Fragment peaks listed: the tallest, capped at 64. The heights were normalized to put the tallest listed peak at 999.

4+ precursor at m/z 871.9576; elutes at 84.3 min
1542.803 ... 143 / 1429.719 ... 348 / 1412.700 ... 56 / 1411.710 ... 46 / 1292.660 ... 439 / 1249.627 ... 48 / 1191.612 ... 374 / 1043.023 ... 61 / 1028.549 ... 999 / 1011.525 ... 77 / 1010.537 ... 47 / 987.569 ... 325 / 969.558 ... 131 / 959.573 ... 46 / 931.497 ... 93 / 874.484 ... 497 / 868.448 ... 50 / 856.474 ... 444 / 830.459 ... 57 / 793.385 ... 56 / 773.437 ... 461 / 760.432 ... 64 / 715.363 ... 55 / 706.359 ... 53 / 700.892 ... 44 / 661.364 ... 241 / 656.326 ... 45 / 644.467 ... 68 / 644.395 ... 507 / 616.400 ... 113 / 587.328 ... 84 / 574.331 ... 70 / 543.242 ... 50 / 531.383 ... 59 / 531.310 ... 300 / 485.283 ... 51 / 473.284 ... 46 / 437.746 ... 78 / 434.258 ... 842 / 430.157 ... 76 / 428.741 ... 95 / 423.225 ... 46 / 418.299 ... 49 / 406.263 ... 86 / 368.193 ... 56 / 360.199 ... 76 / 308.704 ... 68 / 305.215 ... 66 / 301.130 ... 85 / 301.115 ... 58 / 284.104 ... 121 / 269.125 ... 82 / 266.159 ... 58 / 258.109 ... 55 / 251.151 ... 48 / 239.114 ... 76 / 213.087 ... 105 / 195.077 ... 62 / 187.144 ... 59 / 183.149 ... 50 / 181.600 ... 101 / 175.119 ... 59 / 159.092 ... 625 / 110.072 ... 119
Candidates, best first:
1. [TMTpro]-EPIETLWNLGDQELLHTYPGNVSTIQGR	firm
Modifications: a TMTpro tag on the N-terminus; Molecular formula: C149[13C]7H243N39[15N]2O49; Explained intensity: 86%; Bond coverage: 20 of 27; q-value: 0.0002; Protein: DNA polymerase subunit gamma-2 (Polg2, Q9QZM2); Measured neutral mass: 3483.801 Da; Residues the ladder does not order: W7-L9, G10-L14, Q26-G27
Matched peaks:
1542.803 ... 143 y14+ / 1429.719 ... 348 y13+ / 1412.700 ... 56 n/a / 1411.710 ... 46 y13-H2O+ / 1292.660 ... 439 y12+ / 1249.627 ... 48 y22++ / 1191.612 ... 374 y11+ / 1043.023 ... 61 y19++ / 1028.549 ... 999 y10+ / 1011.525 ... 77 y10-NH3+ / 1010.537 ... 47 y10-H2O+ / 987.569 ... 325 b6+ / 969.558 ... 131 b6-H2O+ / 959.573 ... 46 a6+ / 931.497 ... 93 y9+ / 874.484 ... 497 b5+ / 868.448 ... 50 n/a / 856.474 ... 444 b5-H2O+ / 830.459 ... 57 n/a / 793.385 ... 56 n/a / 773.437 ... 461 b4+ / 760.432 ... 64 y7+ / 715.363 ... 55 y13++ / 706.359 ... 53 y13-H2O++ / 700.892 ... 44 n/a / 661.364 ... 241 y6+ / 656.326 ... 45 n/a / 644.467 ... 68 n/a / 644.395 ... 507 b3+ / 616.400 ... 113 a3+ / 587.328 ... 84 n/a / 574.331 ... 70 y5+ / 543.242 ... 50 n/a / 531.383 ... 59 n/a / 531.310 ... 300 b2+ / 485.283 ... 51 n/a / 473.284 ... 46 y4+ / 437.746 ... 78 y8++ / 434.258 ... 842 b1+ / 430.157 ... 76 int(GDQE) / 428.741 ... 95 n/a / 423.225 ... 46 n/a / 418.299 ... 49 n/a / 406.263 ... 86 a1+ / 368.193 ... 56 int(PGNV) / 360.199 ... 76 y3+ / 308.704 ... 68 n/a / 305.215 ... 66 whole tag / 301.130 ... 85 int(WN) / 301.115 ... 58 int(GDQ) / 284.104 ... 121 n/a / 269.125 ... 82 int(PGN) / 266.159 ... 58 n/a / 258.109 ... 55 int(QE) / 251.151 ... 48 int(LH) / 239.114 ... 76 int(HT) / 213.087 ... 105 n/a / 195.077 ... 62 n/a / 187.144 ... 59 n/a / 183.149 ... 50 n/a / 181.600 ... 101 n/a / 175.119 ... 59 y1+ / 159.092 ... 625 imm W / 110.072 ... 119 imm H

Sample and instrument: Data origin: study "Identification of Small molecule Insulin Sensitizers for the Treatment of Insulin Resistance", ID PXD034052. The specimen is from Mus musculus. Reduction, alkylation, SP3 cleanup, trypsin/Lys-C digestion, TMTpro-16plex labelling, pooling, basic pH reverse-phase fractionation (24 fractions, 12 analysed), stage-tip desalting, LC-MS/MS on Orbitrap Eclipse. Sample details: multiplex: pooled TMTpro-16plex channels of mixed experimental conditions. The digesting enzyme was trypsin. The peptide ions were fragmented by HCD; the mass spectrometer was Orbitrap Eclipse.